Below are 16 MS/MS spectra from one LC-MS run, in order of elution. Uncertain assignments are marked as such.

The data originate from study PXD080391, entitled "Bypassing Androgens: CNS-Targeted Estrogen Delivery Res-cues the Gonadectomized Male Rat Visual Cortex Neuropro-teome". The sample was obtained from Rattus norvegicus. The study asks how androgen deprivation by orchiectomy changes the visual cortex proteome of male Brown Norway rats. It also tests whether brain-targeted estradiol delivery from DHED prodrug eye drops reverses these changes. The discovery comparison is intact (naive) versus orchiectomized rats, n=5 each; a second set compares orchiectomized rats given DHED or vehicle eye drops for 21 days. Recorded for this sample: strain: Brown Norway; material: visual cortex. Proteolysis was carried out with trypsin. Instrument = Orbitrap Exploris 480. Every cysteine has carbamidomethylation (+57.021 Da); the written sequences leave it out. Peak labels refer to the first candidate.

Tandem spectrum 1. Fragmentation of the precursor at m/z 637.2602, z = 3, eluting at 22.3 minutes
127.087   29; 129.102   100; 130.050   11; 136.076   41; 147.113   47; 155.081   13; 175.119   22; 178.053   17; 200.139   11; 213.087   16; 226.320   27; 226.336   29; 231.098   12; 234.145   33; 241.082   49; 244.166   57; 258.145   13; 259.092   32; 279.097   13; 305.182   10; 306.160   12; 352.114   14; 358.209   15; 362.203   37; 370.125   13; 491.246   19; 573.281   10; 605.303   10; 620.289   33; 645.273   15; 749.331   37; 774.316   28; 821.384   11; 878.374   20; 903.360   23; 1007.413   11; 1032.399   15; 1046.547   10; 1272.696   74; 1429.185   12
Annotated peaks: 129.102 [y1-H2O] | 147.113 [y1] | 362.203 [y4] | 749.331 [y7] | 234.145 [y2] | 620.289 [y6] | 774.316 [b6] | 903.360 [b7] | 878.374 [y8] | 491.246 [y5] | 1032.399 [b8] | 645.273 [b5] | 258.145 [b2] | 1007.413 [y9] | 305.182 [y3]
Putative peptide: KEEEEEEEEEEEGASK, 99%
Neutral mass: 1908.759 Da

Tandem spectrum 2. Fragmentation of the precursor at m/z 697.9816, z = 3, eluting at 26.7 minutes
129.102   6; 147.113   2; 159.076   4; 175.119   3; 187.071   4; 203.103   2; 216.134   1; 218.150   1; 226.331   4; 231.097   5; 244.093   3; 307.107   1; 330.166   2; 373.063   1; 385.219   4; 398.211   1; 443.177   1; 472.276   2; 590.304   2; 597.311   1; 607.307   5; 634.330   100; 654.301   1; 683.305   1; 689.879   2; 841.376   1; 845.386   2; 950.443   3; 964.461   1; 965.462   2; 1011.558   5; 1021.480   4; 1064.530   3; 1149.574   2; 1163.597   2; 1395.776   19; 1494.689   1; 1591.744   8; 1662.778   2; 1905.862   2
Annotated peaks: 1591.744 [y16] | 129.102 [y1-H2O] | 159.076 [a2] | 187.071 [b2] | 1021.480 [y11] | 244.093 [b3] | 950.443 [y10] | 147.113 [y1] | 1662.778 [y17] | 1905.862 [y20] | 1149.574 [y12] | 1494.689 [y15] | 218.150 [y2]
Putative peptide: GEGDAAPSEEKAGSAETESAAK, 90%
Neutral mass: 2090.923 Da

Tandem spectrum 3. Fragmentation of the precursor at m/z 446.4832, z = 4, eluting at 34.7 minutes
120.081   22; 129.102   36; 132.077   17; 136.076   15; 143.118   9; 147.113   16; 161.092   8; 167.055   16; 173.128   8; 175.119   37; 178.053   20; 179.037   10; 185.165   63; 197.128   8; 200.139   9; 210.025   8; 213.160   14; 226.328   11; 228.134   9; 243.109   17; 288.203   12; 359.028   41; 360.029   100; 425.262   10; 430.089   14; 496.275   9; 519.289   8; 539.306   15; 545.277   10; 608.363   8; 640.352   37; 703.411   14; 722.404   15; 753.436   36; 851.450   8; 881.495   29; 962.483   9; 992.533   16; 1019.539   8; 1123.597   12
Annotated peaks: 175.119 [y1] | 136.076 [immonium Y] | 722.404 [y7] | 962.483 [y9-NH3] | 851.450 [y8] | 608.363 [y5]
Putative peptide: LPEYTLSQEGGPAHKR, 90%
Neutral mass: 1781.904 Da
Further peaks fit a co-eluting peptide: VLNQQLTNHIR, charge 3, m/z 445.92; its peaks: 213.160 [b2] | 288.203 [y2] | 425.262 [y3] | 539.306 [y4] | 640.352 [y5] | 753.436 [y6] | 881.495 [y7] | 1123.597 [y9]

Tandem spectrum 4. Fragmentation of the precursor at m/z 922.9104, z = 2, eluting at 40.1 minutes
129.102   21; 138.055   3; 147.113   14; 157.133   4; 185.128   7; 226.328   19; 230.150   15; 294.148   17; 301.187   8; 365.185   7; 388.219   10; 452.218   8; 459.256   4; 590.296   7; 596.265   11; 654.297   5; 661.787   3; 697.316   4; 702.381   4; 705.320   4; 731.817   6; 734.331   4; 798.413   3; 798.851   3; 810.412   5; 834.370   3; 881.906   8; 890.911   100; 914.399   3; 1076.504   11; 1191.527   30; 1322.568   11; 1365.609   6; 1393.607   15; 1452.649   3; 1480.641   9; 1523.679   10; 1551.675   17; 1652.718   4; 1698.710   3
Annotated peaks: 890.911 [precursor-CH4SO 2+] | 1191.527 [b10] | 129.102 [y1-H2O] | 294.148 [y2] | 1551.675 [b14] | 1393.607 [b12] | 230.150 [y2-CH4SO] | 147.113 [y1] | 596.265 [b10 2+] | 1322.568 [b11] | 1076.504 [b9] | 1523.679 [a14] | 388.219 [y4-CH4SO] | 1480.641 [b13] | 452.218 [y4] | 301.187 [y3-CH4SO] | 365.185 [y3] | 185.128 [b2] | 590.296 [y6-CH4SO] | 1365.609 [a12] | 731.817 [b13-H2O 2+] | 654.297 [y6] | 705.320 [y7-CH4SO] | 157.133 [a2] | 459.256 [y5-CH4SO] | 1698.710 [b15] | 661.787 [b11 2+] | 1452.649 [a13] | 914.399 [precursor-NH3 2+] | 798.413 [b7]
Putative peptide: LAEQAERYDDMASAM(ox)K, 99%
Neutral mass: 1843.806 Da

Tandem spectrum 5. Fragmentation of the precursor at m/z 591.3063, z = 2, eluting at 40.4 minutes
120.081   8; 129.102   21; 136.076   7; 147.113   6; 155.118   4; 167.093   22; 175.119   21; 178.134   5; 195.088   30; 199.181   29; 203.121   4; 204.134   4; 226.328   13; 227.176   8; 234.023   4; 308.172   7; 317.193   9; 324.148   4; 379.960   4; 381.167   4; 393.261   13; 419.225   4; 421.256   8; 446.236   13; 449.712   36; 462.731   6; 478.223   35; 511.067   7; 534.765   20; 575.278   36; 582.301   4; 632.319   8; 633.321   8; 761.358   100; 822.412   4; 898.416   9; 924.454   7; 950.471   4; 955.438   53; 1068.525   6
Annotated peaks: 761.358 [y6] | 955.438 [y8] | 449.712 [y7 2+] | 575.278 [y5] | 478.223 [y8 2+] | 195.088 [int(GH)] | 199.181 [a2] | 167.093 [int(GH-CO)] | 175.119 [y1] | 534.765 [y9 2+] | 393.261 [a4] | 446.236 [y4] | 317.193 [y3] | 898.416 [y7] | 227.176 [b2] | 421.256 [b4] | 308.172 [int(LGH)] | 1068.525 [y9] | 381.167 [int(GHW)] | 582.301 [precursor-H2O 2+] | 324.148 [int(HW)]
Putative peptide: LLGHWEEAAR, 99%
Neutral mass: 1180.598 Da

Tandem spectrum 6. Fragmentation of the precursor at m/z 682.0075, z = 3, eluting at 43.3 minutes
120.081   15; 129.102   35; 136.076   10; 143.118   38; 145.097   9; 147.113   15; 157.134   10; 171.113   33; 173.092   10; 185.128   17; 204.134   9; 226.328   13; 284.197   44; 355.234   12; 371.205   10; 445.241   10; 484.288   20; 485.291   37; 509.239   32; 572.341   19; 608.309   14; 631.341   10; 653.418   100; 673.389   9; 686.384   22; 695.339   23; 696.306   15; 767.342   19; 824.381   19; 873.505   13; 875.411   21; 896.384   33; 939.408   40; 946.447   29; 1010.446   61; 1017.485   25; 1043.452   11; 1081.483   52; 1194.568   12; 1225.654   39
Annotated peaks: 129.102 [y1-H2O] | 896.384 [b8] | 572.341 [y5] | 767.342 [b7] | 696.306 [b6] | 147.113 [y1] | 120.081 [immonium F] | 873.505 [y8] | 1043.452 [b9] | 673.389 [y6]
Putative peptide: SREGHEAEFQSLTPSQIK, 90%
Neutral mass: 2043.001 Da
Further peaks fit a co-eluting peptide: GILAADESVGSM(ox)AK, charge 2, m/z 682.84; its peaks: 171.113 [b2] | 284.197 [b3] | 355.234 [b4] | 509.239 [y5] | 608.309 [y6] | 695.339 [y7] | 824.381 [y8] | 939.408 [y9] | 1010.446 [y10] | 1081.483 [y11] | 1194.568 [y12]

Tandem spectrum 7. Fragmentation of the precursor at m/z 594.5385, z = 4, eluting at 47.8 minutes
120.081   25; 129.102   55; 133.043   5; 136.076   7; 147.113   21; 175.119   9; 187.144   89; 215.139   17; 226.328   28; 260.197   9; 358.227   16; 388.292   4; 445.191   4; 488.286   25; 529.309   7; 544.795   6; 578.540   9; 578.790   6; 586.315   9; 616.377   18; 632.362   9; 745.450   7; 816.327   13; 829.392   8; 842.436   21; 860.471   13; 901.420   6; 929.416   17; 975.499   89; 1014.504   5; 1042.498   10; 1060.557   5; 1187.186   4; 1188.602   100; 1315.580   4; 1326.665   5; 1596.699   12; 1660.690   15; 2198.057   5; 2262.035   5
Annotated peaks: 488.286 [y4] | 616.377 [y5] | 358.227 [y6 2+] | 1660.690 [b14] | 1596.699 [b14-CH4SO] | 175.119 [y1] | 578.540 [precursor-CH4SO 4+] | 578.790 [precursor-CH4SO 4+ 13C] | 2262.035 [y19] | 2198.057 [y19-CH4SO] | 1326.665 [y11] | 1060.557 [y9] | 1315.580 [b11]
Putative peptide: LGLMRDDTM(ox)HETEDVKEAIR, 45% or LGLM(ox)RDDTMHETEDVKEAIR, 45%
The fragments leave the site open.
Neutral mass: 2374.125 Da
Further peaks fit a co-eluting peptide: TIDDLEDKLK, charge 2, m/z 595.32; its peaks: 147.113 [y1] | 215.139 [b2] | 260.197 [y2] | 388.292 [y3] | 445.191 [b4] | 632.362 [y5] | 745.450 [y6] | 860.471 [y7] | 975.499 [y8]

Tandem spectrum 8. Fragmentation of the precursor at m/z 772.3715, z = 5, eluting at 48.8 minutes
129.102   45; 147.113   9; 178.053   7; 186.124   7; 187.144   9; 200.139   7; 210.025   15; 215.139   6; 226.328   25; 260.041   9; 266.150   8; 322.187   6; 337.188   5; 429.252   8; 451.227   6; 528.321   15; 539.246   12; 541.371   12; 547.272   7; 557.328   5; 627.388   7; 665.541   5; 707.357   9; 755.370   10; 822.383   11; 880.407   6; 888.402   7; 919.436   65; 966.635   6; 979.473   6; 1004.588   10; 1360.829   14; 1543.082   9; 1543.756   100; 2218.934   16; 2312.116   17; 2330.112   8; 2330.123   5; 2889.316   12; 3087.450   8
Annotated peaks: 919.436 [y9] | 129.102 [y1-H2O] | 2312.116 [b23-H2O] | 539.246 [int(PPAASD)] | 822.383 [y8] | 187.144 [a2] | 707.357 [y7] | 147.113 [y1] | 266.150 [int(PPA)] | 215.139 [b2] | 2330.123 [b23] | 557.328 [b5] | 337.188 [int(PPAA)]
Putative peptide: TLDKVSLGDSAQMPSAHHGPQATPPAASDAPDSAATTEK, 60%
Neutral mass: 3856.821 Da

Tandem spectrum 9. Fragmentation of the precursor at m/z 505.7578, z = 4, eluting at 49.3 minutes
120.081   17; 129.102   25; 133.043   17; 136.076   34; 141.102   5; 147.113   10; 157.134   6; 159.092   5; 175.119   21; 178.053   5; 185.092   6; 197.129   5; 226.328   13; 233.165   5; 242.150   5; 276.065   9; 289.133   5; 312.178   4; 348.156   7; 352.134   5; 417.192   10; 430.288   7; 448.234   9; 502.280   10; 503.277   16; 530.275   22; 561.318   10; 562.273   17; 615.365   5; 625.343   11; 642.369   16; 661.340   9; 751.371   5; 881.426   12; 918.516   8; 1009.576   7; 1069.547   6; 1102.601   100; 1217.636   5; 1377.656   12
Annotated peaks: 1102.601 [y9] | 136.076 [immonium Y] | 530.275 [b4] | 175.119 [y1] | 133.043 [a1] | 642.369 [y5] | 503.277 [y8 2+] | 1377.656 [y11] | 625.343 [b5-H2O] | 417.192 [b3] | 502.280 [a4] | 276.065 [int(CD)] | 918.516 [y7] | 348.156 [int(PSY)] | 430.288 [y3] | 185.092 [int(PS)] | 242.150 [int(QL)] | 289.133 [b2] | 1217.636 [y10]
Putative peptide: CKQLICDPSYIPDRVR, 99%
Neutral mass: 2019.002 Da
Further peaks fit a co-eluting peptide: MGYVSGWGR, charge 2, m/z 506.74; its peaks: 352.134 [b3] | 562.273 [y5] | 661.340 [y6] | 881.426 [y8]

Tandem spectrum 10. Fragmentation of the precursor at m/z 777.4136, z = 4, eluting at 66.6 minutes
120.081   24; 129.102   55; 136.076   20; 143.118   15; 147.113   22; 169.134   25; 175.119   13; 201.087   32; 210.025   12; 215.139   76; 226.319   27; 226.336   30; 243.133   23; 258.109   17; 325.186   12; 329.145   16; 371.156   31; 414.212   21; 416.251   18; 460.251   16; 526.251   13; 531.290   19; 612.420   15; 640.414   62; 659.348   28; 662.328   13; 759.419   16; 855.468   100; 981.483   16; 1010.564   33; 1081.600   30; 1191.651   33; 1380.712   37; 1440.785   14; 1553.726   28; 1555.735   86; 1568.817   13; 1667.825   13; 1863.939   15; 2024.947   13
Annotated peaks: 855.468 [y8] | 215.139 [a2] | 129.102 [y1-H2O] | 1380.712 [y13] | 659.348 [y6] | 243.133 [b2] | 147.113 [y1] | 531.290 [y5] | 329.145 [int(AEQ)] | 460.251 [y4] | 526.251 [int(PGELE)] | 325.186 [int(PVQ)]
Putative peptide: ELAEQLGLSTGEKEKLPGELEPVQAAQNK, 90%
Neutral mass: 3105.625 Da
Further peaks fit a co-eluting peptide: RVIISAPSADAPMFVM(ox)GVNHEKYDNSLK, charge 4, m/z 777.14; its peaks: 640.414 [b6] | 1010.564 [b10] | 1081.600 [b11] | 2024.947 [y17]

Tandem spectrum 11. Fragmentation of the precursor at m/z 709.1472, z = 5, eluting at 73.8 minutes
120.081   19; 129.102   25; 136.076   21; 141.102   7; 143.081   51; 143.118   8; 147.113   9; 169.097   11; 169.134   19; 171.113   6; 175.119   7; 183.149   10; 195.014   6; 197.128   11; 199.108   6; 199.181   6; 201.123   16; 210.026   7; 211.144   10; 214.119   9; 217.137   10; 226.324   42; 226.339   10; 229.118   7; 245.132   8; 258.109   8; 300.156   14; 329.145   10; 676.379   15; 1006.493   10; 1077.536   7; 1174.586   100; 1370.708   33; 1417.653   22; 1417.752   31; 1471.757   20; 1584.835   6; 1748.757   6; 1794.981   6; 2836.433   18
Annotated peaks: 1174.586 [y10] | 143.081 [b2] | 1370.708 [y12] | 129.102 [y1-H2O] | 136.076 [immonium Y] | 1471.757 [y13] | 120.081 [immonium F] | 169.134 [int(PV-CO)] | 201.123 [int(DL-CO)] | 676.379 [y5] | 300.156 [int(ADL)] | 197.128 [int(PV)] | 169.097 [int(PA)] | 1006.493 [y8] | 217.137 [int(LM-CO)] | 329.145 [b4] | 183.149 [int(PL-CO)] | 211.144 [int(PL)] | 214.119 [b3] | 147.113 [y1] | 245.132 [int(LM)] | 258.109 [int(AAD)] | 1077.536 [y9] | 141.102 [int(PA-CO)] | 229.118 [int(DL)] | 1794.981 [y16] | 199.108 [int(TP)] | 1584.835 [y14] | 171.113 [int(TP-CO)]
Putative peptide: AAADLMAYCEAHAKEDPLLTPVPASENPFREK, 90%
Neutral mass: 3540.700 Da

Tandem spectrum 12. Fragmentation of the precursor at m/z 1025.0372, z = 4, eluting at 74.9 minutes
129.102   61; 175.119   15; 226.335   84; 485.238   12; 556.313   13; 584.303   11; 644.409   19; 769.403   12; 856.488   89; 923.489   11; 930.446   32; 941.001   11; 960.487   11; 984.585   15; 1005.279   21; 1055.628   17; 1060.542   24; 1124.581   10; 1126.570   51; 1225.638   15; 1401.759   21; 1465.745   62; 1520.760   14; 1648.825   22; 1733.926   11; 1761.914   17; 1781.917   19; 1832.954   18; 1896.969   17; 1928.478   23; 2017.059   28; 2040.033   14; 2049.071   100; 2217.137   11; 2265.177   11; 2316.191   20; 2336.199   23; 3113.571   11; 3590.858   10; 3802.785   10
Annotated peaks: 2049.071 [precursor 2+] | 856.488 [y8] | 1465.745 [y26-NH3 2+] | 1060.542 [y19-NH3 2+] | 1928.478 [y33 2+] | 2336.199 [y21] | 1648.825 [b13] | 2316.191 [b19] | 644.409 [y6] | 1781.917 [y16] | 1832.954 [b15] | 1055.628 [y10] | 1896.969 [b33-NH3 2+] | 1761.914 [b14] | 175.119 [y1] | 984.585 [y9] | 1520.760 [b12] | 2265.177 [y20] | 3113.571 [b26] | 941.001 [y17 2+] | 2217.137 [b18] | 1733.926 [a14] | 1124.581 [y20-NH3 2+]
Putative peptide: KIHEEEVRELQEQLAQQQVHVEM(ox)DVAKPDLTAALR, 90%
Neutral mass: 4096.120 Da

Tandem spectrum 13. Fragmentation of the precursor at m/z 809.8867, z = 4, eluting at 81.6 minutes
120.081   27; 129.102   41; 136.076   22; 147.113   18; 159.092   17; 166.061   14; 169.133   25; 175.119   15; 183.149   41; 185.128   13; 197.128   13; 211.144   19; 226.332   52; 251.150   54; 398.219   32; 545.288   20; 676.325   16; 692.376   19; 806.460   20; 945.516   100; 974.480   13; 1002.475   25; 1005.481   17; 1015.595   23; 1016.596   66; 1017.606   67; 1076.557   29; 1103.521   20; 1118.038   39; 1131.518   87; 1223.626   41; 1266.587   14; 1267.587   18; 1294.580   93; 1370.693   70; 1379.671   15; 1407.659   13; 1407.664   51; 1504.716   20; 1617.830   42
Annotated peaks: 1131.518 [b20 2+] | 120.081 [immonium F] | 136.076 [immonium Y] | 175.119 [y1]
Putative peptide: AAEDYGVTKTDMFQTVDLFEGKDMAAVQR, 60%
Neutral mass: 3235.518 Da

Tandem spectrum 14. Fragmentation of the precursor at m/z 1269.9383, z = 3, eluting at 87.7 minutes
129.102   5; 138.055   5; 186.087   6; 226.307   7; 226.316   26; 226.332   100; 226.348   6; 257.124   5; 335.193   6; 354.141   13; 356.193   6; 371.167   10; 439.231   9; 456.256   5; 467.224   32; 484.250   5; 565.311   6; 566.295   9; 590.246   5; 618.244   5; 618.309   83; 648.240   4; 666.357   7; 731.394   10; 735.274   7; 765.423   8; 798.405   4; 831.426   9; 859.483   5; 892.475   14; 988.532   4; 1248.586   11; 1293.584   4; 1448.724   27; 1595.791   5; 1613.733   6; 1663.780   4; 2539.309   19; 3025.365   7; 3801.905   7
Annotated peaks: 618.309 [y6] | 467.224 [b5-NH3] | 1448.724 [y13] | 354.141 [b4-NH3] | 371.167 [b4] | 731.394 [y7] | 566.295 [b6-NH3] | 765.423 [b8-H2O] | 735.274 [int(PECFNS)] | 3025.365 [y26] | 186.087 [b2] | 565.311 [b6-H2O] | 335.193 [y3] | 356.193 [int(GANI)] | 484.250 [b5] | 1595.791 [y14] | 129.102 [y1-H2O] | 859.483 [y8] | 456.256 [a5] | 590.246 [int(PEYAE)] | 257.124 [b3] | 798.405 [y14 2+] | 648.240 [int(PECFN)] | 1663.780 [b30-H2O 2+] | 988.532 [y9]
Putative peptide: QGANIVSLPECFNSPYGTNYFPEYAEKIPGESTK, 90%
Neutral mass: 3806.793 Da

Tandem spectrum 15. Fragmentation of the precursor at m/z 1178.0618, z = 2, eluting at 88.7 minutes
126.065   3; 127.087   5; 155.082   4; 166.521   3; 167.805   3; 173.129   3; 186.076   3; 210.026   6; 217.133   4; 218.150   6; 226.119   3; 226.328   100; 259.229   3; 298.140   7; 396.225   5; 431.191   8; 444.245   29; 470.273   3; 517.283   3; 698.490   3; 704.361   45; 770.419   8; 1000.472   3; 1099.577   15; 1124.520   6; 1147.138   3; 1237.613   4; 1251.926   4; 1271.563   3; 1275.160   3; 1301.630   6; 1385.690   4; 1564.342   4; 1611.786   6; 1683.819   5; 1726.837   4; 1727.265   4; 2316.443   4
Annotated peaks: 704.361 [y6] | 444.245 [y4] | 1099.577 [y10] | 431.191 [b4] | 298.140 [int(PEA)] | 218.150 [y2] | 1611.786 [y14] | 1301.630 [y12] | 127.087 [a2] | 396.225 [int(PQAV)] | 155.082 [b2]
Putative peptide: GPFELEAFYSDPQAVPYPEAK, 90%
Neutral mass: 2354.109 Da

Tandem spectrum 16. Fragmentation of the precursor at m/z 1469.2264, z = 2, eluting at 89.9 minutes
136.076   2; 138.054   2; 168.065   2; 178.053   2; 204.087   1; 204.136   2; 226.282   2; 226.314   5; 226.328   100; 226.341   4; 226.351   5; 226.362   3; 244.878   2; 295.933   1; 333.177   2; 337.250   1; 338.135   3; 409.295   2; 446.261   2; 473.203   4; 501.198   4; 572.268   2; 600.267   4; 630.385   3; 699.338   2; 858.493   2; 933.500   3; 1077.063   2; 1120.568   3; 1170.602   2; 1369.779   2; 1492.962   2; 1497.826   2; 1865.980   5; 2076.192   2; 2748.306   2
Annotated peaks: 473.203 [a4] | 501.198 [b4] | 600.267 [b5] | 630.385 [y6] | 338.135 [b3] | 933.500 [y18 2+] | 136.076 [immonium Y] | 333.177 [y3] | 699.338 [b6] | 446.261 [y4] | 858.493 [y8] | 1497.826 [y14] | 572.268 [a5] | 204.136 [y2]
Putative peptide: SSYYVVSGNDPAAEEPSRAVLDALLEGK, 90%
Neutral mass: 2936.438 Da